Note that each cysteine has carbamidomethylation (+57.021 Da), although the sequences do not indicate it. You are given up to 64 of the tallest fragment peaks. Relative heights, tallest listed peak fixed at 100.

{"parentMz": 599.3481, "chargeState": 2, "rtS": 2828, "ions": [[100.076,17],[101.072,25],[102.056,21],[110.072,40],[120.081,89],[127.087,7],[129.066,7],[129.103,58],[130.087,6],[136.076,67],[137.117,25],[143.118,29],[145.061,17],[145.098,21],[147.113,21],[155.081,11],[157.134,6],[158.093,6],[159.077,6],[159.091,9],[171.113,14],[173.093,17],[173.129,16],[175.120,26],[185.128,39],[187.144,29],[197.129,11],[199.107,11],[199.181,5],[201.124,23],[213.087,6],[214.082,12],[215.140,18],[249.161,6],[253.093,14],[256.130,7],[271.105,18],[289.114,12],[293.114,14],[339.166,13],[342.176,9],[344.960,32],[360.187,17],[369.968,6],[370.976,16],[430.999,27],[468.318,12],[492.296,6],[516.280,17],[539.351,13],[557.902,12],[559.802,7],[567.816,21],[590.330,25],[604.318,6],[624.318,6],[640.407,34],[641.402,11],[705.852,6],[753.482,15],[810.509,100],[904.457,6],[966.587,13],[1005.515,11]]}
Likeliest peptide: GSSGVGLTAAVLR[Label:13C(6)15N(4)] [0.99]
PTMs: a heavy SILAC label on R13
Elemental formula: C44[13C]6H90N12[15N]4O17
Monoisotopic mass: 1196.6753 Da
Precursor error: +5.3 ppm
Explained intensity: 23%
Peak assignments: b2 at 145.061 | y1 at 185.128 | b3-H2O at 214.082 | b4-H2O at 271.105 | b4 at 289.114 | y4 at 468.318 | y5 at 539.351 | y6 at 640.407 | y7 at 753.482 | y8 at 810.509 | y10 at 966.587

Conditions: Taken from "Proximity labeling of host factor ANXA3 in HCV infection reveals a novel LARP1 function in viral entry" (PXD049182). The sample: organism: Homo sapiens; hepatitis C virus; strain: Huh7.5; material: cell lysate streptavidin pull-down; extract: biotinylated proteins, streptavidin enrichment, in-gel trypsin digest. The peptides result from digestion with trypsin. Mass spectrometer: Q Exactive. Fragmentation method: HCD.